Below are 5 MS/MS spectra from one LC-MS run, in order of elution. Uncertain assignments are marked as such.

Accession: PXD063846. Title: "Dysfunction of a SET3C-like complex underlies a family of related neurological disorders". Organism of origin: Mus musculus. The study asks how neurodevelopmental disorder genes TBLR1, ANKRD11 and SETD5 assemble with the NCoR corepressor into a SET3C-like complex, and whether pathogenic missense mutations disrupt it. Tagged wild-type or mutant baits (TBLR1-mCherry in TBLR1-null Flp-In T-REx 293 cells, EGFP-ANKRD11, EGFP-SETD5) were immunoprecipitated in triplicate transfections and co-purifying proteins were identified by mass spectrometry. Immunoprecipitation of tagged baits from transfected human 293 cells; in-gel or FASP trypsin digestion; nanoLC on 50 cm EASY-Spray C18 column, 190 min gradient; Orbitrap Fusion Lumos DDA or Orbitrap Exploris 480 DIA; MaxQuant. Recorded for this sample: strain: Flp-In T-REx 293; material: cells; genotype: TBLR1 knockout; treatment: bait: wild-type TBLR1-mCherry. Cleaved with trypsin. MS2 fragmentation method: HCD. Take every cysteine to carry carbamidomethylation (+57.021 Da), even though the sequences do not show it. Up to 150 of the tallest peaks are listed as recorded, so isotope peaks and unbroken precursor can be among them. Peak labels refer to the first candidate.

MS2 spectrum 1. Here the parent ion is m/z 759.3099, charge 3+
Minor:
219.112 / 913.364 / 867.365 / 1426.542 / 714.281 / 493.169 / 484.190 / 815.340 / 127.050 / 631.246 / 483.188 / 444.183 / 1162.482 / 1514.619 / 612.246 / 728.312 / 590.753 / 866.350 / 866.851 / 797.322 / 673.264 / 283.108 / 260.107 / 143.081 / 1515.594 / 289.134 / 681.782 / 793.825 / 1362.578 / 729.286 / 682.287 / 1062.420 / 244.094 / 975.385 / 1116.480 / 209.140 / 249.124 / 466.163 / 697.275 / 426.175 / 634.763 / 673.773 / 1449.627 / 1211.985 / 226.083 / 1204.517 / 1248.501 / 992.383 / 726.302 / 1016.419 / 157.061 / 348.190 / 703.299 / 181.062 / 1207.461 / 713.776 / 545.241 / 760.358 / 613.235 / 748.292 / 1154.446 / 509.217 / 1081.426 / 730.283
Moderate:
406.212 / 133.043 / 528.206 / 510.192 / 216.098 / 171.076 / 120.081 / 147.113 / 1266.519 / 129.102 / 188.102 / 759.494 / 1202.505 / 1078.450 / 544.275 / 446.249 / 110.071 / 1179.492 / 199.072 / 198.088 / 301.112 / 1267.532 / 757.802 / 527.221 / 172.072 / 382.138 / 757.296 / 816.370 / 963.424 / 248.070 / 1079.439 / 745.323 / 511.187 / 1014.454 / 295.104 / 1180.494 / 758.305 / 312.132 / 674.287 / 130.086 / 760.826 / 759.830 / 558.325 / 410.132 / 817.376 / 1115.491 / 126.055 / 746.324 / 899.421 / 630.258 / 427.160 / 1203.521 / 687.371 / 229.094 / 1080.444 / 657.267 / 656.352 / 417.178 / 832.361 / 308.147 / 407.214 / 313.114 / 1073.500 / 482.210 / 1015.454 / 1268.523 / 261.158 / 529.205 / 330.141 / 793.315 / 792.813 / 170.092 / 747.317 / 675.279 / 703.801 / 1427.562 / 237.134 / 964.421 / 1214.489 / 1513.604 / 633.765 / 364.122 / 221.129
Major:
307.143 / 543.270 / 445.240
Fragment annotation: 147.113 y(1) +K | 307.143 y(2) +C | 406.212 y(3) +V | 543.270 y(4) +H | 656.352 y(5) +I | 963.424 y(7) +M(ox)C | 482.210 y(7)++ | 1078.450 y(8) +D | 1179.492 y(9) +T | 1266.519 y(10) +S | 633.765 y(10)++ | 1426.542 y(11) +C | 713.776 y(11)++ | 1513.604 y(12) +S | 757.296 y(12)++ | 792.813 y(13)++ +A | 866.350 y(14)++ +F | 216.098 b(2) +QS | 330.141 b(3) +N | 444.183 b(4) +N | 129.102 y(1)-H2O | 130.086 y(1)-NH3 | 289.134 y(2)-H2O | 899.421 y(7)-CH4SO | 1014.454 y(8)-CH4SO | 1115.491 y(9)-CH4SO | 1162.482 y(9)-NH3 | 1248.501 y(10)-H2O | 681.782 y(11)-CH4SO++ | 748.292 y(12)-H2O++ | 198.088 b(2)-H2O | 199.072 b(2)-NH3 | 312.132 b(3)-H2O | 313.114 b(3)-NH3 | 426.175 b(4)-H2O | 427.160 b(4)-NH3 | 527.221 b(5)-H2O | 528.206 b(5)-NH3 | 674.287 b(6)-H2O | 675.279 b(6)-NH3 | 745.323 b(7)-H2O | 832.361 b(8)-H2O | 992.383 b(9)-H2O | 188.102 a(2) | 209.140 int. HV-CO | 219.112 int. FA | 221.129 int. TF-CO | 229.094 int. NN | 237.134 int. HV | 248.070 int. SC | 249.124 int. TF | 260.107 int. VC | 110.071 imm H | 120.081 imm F | 133.043 imm C(cam) | 308.147 y(2) 13C | 407.214 y(3) 13C | 529.205 b(5)-NH3 13C | 544.275 y(4) 13C | 682.287 y(11)-CH4SO++ 13C | 714.281 y(11)++ 13C | 746.324 b(7)-H2O 13C | 757.802 y(12)++ 13C | 758.305 y(12)++ 13C2 | 793.315 y(13)++ 13C | 866.851 y(14)++ 13C | 964.421 y(7) 13C | 1015.454 y(8)-CH4SO 13C | 1180.494 y(9) 13C | 1267.532 y(10) 13C | 1514.619 y(12) 13C
Candidate: QSNNTFASCSTDM(ox)CIHVCK, probability 99%
Calculated monoisotopic mass: 2274.9126 Da
Error: -2.1 ppm
Intensity explained: 57%
Bonds covered: 16 of 18
Protein's organism: Mus musculus
Cleavage: one end was not made by the enzyme

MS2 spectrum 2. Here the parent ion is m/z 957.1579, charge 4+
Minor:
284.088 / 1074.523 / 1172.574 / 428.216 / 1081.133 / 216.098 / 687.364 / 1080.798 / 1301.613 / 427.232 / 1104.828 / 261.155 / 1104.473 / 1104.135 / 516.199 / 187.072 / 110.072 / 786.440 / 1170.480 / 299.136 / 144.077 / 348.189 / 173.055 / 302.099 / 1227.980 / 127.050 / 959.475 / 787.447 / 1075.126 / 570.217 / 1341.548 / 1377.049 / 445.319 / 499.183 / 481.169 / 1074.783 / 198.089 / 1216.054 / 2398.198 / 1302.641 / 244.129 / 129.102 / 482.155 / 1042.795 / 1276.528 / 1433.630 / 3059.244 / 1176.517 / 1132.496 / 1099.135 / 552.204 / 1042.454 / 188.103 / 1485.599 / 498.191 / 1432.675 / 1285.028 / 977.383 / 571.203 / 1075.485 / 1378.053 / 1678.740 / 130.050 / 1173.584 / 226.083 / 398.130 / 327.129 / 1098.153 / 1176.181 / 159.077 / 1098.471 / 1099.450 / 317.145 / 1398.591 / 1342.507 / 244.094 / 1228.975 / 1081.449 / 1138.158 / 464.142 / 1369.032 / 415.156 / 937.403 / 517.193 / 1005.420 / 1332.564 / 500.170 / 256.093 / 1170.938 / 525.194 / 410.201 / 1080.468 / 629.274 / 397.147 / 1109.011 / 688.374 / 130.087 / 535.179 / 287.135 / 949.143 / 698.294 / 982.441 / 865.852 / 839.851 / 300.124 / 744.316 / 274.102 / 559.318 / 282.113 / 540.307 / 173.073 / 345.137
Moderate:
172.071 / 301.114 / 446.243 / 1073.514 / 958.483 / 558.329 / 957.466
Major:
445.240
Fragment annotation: 261.155 y(2) +NK | 348.189 y(3) +S | 445.240 y(4) +P | 558.329 y(5) +I | 687.364 y(6) +E | 786.440 y(7) +V | 1073.514 y(10) +DGD | 1172.574 y(11) +V | 1301.613 y(12) +E | 1432.675 y(13) +M | 1678.740 y(15) +DM | 937.403 y(26)+++ | 1042.454 y(29)+++ +GEE | 1080.468 y(30)+++ +N | 1104.135 y(31)+++ +A | 172.071 b(2) +NG | 301.114 b(3) +E | 415.156 b(4) +N | 516.199 b(5) +T | 1377.049 b(26)++ | 129.102 y(1)-H2O | 130.087 y(1)-NH3 | 244.129 y(2)-NH3 | 427.232 y(4)-H2O | 428.216 y(4)-NH3 | 540.307 y(5)-H2O | 284.088 b(3)-NH3 | 397.147 b(4)-H2O | 398.130 b(4)-NH3 | 498.191 b(5)-H2O | 499.183 b(5)-NH3 | 570.217 b(6)-NH3 | 144.077 a(2) | 159.077 int. GE-CO | 173.055 int. N(deam)G | 187.072 int. GE | 188.103 int. NT-CO | 198.089 int. NT-H2O | 216.098 int. NT | 226.083 int. EN-H2O | 244.094 int. EN | 287.135 int. NTA | 299.136 int. PSN | 302.099 int. EN(deam)G | 110.072 imm H | 173.073 b(2) 13C | 446.243 y(4) 13C | 787.447 y(7) 13C | 1042.795 y(29)+++ 13C | 1074.523 y(10) 13C | 1080.798 y(30)+++ 13C | 1081.133 y(30)+++ 13C2 | 1104.473 y(31)+++ 13C | 1173.584 y(11) 13C
Candidate: NGENTANGEEN(deam)GAHTIANNHTDMMEVDGDVEIPSNK, probability 30% / NGENTAN(deam)GEENGAHTIANNHTDMMEVDGDVEIPSNK, probability 25% / NGENTANGEENGAHTIANN(deam)HTDMMEVDGDVEIPSNK, probability 20% / NGENTANGEENGAHTIAN(deam)NHTDMMEVDGDVEIPSNK, probability 20%
Localization is not certain.
Protein's organism: Mus musculus

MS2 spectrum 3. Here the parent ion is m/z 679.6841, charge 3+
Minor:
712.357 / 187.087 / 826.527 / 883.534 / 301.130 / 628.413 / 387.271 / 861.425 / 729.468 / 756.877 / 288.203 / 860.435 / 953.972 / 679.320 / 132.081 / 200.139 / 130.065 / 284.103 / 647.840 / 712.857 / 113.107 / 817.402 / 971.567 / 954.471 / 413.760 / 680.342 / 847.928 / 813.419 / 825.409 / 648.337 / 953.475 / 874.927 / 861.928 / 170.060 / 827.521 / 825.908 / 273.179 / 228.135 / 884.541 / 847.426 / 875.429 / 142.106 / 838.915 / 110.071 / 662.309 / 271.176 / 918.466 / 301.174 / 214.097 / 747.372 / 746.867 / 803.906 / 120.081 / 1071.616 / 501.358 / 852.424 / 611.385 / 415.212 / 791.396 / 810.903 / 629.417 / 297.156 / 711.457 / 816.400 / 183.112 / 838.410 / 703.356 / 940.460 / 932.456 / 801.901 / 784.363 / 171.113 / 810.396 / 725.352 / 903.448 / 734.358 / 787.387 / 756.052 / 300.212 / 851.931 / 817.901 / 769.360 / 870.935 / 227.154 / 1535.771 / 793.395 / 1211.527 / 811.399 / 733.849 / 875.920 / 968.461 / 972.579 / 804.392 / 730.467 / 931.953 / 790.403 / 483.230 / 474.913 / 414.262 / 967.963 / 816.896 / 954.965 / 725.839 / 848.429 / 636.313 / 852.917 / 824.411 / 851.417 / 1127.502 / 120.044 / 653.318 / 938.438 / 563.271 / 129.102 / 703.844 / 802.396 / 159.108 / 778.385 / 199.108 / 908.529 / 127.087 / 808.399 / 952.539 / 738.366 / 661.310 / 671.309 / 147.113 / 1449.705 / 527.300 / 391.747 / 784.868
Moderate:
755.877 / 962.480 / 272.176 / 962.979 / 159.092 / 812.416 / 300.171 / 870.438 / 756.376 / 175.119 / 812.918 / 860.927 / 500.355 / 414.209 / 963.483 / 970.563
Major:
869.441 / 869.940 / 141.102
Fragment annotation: 175.119 y(1) +R | 288.203 y(2) +L | 387.271 y(3) +V | 500.355 y(4) +L | 628.413 y(5) +Q | 729.468 y(6) +T | 413.760 y(7)++ +P | 883.534 y(8) +G | 970.563 y(9) +S | 1071.616 y(10) +T | 712.357 y(13)++ +E(na)NS | 755.877 y(14)++ +S | 812.416 y(15)++ +L | 869.441 y(16)++ +N | 962.480 y(17)++ +W | 300.171 b(2) +IW | 414.209 b(3) +N | 527.300 b(4) +L | 1211.527 b(11) | 271.176 y(2)-NH3 | 611.385 y(5)-NH3 | 711.457 y(6)-H2O | 703.356 y(13)-H2O++ | 703.844 y(13)-NH3++ | 746.867 y(14)-H2O++ | 803.906 y(15)-NH3++ | 860.435 y(16)-H2O++ | 860.927 y(16)-NH3++ | 953.475 y(17)-H2O++ | 953.972 y(17)-NH3++ | 272.176 a(2) | 171.113 int. PT-CO | 199.108 int. PT | 200.139 int. NL-CO | 228.135 int. NL | 301.130 int. WN | 159.092 imm W | 273.179 a(2) 13C | 301.174 b(2) 13C | 414.262 y(7)++ 13C | 415.212 b(3) 13C | 501.358 y(4) 13C | 629.417 y(5) 13C | 712.857 y(13)++ 13C | 730.467 y(6) 13C | 747.372 y(14)-H2O++ 13C | 756.376 y(14)++ 13C | 756.877 y(14)++ 13C2 | 812.918 y(15)++ 13C | 813.419 y(15)++ 13C2 | 861.425 y(16)-NH3++ 13C | 861.928 y(16)-NH3++ 13C2 | 869.940 y(16)++ 13C | 870.438 y(16)++ 13C2 | 870.935 y(16)++ 13C3 | 884.541 y(8) 13C | 954.471 y(17)-NH3++ 13C | 954.965 y(17)-NH3++ 13C2 | 962.979 y(17)++ 13C | 963.483 y(17)++ 13C2 | 971.567 y(9) 13C | 972.579 y(9) 13C2
Candidate: IWNLSENSTSGPTQLVLR with a sodium ion in place of a proton (+21.982 Da) (unlocalised), probability 90%
Protein's organism: Mus musculus

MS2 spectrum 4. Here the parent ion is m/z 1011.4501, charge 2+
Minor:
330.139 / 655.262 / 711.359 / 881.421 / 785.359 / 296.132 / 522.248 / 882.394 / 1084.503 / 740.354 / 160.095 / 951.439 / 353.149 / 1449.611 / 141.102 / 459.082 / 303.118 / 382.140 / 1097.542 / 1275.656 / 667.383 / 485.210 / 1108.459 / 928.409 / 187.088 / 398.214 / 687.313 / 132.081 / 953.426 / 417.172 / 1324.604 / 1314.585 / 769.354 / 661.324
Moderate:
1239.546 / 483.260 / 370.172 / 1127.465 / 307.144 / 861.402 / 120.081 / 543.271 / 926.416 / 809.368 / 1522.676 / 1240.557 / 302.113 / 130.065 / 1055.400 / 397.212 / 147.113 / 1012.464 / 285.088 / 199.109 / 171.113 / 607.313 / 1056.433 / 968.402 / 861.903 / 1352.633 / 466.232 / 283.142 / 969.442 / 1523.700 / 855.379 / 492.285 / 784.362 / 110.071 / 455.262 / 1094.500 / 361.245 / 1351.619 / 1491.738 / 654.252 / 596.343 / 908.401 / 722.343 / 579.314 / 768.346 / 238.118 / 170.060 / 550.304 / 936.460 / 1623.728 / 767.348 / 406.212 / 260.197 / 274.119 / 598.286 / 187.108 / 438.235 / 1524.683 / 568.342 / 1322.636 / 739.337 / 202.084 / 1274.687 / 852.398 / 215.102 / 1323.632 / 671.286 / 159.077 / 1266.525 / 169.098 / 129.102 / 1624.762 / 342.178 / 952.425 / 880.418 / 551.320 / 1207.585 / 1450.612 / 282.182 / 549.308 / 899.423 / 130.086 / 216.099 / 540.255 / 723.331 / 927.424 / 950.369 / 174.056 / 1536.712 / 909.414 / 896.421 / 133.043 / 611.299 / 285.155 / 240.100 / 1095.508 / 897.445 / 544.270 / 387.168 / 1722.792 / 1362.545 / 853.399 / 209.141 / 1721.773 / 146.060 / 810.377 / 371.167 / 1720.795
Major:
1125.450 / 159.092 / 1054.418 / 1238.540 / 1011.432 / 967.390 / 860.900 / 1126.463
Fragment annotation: 147.113 y(1) +K | 260.197 y(2) +L | 361.245 y(3) +T | 967.390 y(8) | 1054.418 y(9) +S | 1125.450 y(10) +A | 1238.540 y(11) +L | 1351.619 y(12) +L | 1522.676 y(14) +GN | 1623.728 y(15) +T | 1720.795 y(16) +P | 860.900 y(16)++ | 302.113 b(2) +WD | 671.286 b(6) | 784.362 b(7) +L | 897.445 b(8) +L | 129.102 y(1)-H2O | 130.086 y(1)-NH3 | 950.369 y(8)-NH3 | 654.252 b(6)-NH3 | 880.418 b(8)-NH3 | 274.119 a(2) | 371.167 a(3) | 285.155 int. GNL | 370.172 int. PTGN | 483.260 int. PTGNL | 596.343 int. PTGNLL | 133.043 imm C(cam) | 159.092 imm W | 160.095 imm W 13C | 303.118 b(2) 13C | 785.359 b(7) 13C | 861.402 y(16)++ 13C | 861.903 y(16)++ 13C2 | 881.421 b(8)-NH3 13C | 1126.463 y(10) 13C | 1127.465 y(10) 13C2 | 1239.546 y(11) 13C | 1240.557 y(11) 13C2 | 1352.633 y(12) 13C
Candidate: WDPTGNLLASCSD(-h2o)DM(ox)TLK, probability 35% / WDPTGNLLASCSDD(-h2o)M(ox)TLK, probability 35% / WDPTGNLLASCS(-h2o)DDM(ox)TLK, probability 20%
Localization is not certain.
Protein's organism: Mus musculus

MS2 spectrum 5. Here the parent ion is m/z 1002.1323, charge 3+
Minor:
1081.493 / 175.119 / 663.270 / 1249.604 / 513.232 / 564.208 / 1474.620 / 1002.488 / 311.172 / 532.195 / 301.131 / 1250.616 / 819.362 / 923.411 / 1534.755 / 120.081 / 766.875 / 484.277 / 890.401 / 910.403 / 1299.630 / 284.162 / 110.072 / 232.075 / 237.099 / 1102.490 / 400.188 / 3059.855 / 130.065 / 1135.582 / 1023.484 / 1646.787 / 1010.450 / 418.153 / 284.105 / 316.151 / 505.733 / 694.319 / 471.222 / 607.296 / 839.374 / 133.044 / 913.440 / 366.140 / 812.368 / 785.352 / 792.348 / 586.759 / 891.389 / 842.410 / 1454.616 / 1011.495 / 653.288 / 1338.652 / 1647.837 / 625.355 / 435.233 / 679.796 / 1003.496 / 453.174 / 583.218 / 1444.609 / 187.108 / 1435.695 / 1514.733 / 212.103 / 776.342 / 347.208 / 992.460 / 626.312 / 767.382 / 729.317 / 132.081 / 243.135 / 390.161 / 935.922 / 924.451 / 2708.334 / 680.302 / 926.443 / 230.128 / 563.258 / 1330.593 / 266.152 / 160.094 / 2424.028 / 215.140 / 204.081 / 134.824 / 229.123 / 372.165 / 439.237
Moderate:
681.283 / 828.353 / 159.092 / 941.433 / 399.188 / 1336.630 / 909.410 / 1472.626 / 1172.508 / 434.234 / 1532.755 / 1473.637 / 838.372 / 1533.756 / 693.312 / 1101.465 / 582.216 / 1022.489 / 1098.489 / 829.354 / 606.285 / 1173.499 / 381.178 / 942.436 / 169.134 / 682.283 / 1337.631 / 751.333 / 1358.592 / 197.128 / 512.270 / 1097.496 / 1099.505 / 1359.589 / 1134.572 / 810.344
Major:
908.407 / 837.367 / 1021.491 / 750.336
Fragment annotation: 175.119 y(1) +R | 347.208 y(3) +TA | 434.234 y(4) +S | 606.285 y(6) +GD | 693.312 y(7) +S | 750.336 y(8) +G | 837.367 y(9) +S | 908.407 y(10) +A | 1021.491 y(11) +L | 1134.572 y(12) +L | 1249.604 y(13) +D | 1336.630 y(14) +S | 1435.695 y(15) +V | 1532.755 y(16) +P | 766.875 y(16)++ | 1646.787 y(17) +N | 237.099 b(2) +(ac)-GH | 366.140 b(3) +E | 453.174 b(4) +S | 582.216 b(5) +E | 681.283 b(6) +V | 828.353 b(7) +F | 941.433 b(8) +I | 471.222 b(8)++ | 1101.465 b(9) +C | 1172.508 b(10) +A | 586.759 b(10)++ | 1358.592 b(11) +W | 679.796 b(11)++ | 1472.626 b(12) +N | 785.352 b(13)++ +P | 992.460 b(17)++ | 819.362 y(9)-H2O | 890.401 y(10)-H2O | 891.389 y(10)-NH3 | 1514.733 y(16)-H2O | 564.208 b(5)-H2O | 663.270 b(6)-H2O | 810.344 b(7)-H2O | 1454.616 b(12)-H2O | 776.342 b(13)-H2O++ | 653.288 a(6) | 913.440 a(8) | 1330.593 a(11) | 169.134 int. PV-CO | 187.108 int. VS | 197.128 int. PV | 204.081 int. CA-CO | 212.103 int. NP | 232.075 int. CA | 266.152 int. PVS-H2O | 284.162 int. PVS | 301.131 int. WN | 311.172 int. NPV | 316.151 int. SEV | 372.165 int. AWN | 399.188 int. PVSD | 418.153 int. CAW | 512.270 int. PVSDL | 532.195 int. CAWN | 625.355 int. PVSDLL | 110.072 imm H | 120.081 imm F | 133.044 imm C(cam) | 159.092 imm W | 160.094 imm W 13C | 400.188 int. PVSD 13C | 435.233 y(4) 13C | 583.218 b(5) 13C | 680.302 b(11)++ 13C | 682.283 b(6) 13C | 694.319 y(7) 13C | 767.382 y(16)++ 13C | 829.354 b(7) 13C | 838.372 y(9) 13C | 839.374 y(9) 13C2 | 909.410 y(10) 13C | 942.436 b(8) 13C | 1022.489 y(11) 13C | 1023.484 y(11) 13C2 | 1135.582 y(12) 13C | 1250.616 y(13) 13C | 1337.631 y(14) 13C | 1359.589 b(11) 13C | 1473.637 b(12) 13C | 1533.756 y(16) 13C | 1534.755 y(16) 13C2
Candidate: (ac)-GHESEVFICAWNPVSDLLASGSGDSTAR, probability 90%
Calculated monoisotopic mass: 3003.3669 Da
Error: +2.7 ppm
Intensity explained: 82%
Bonds covered: 24 of 27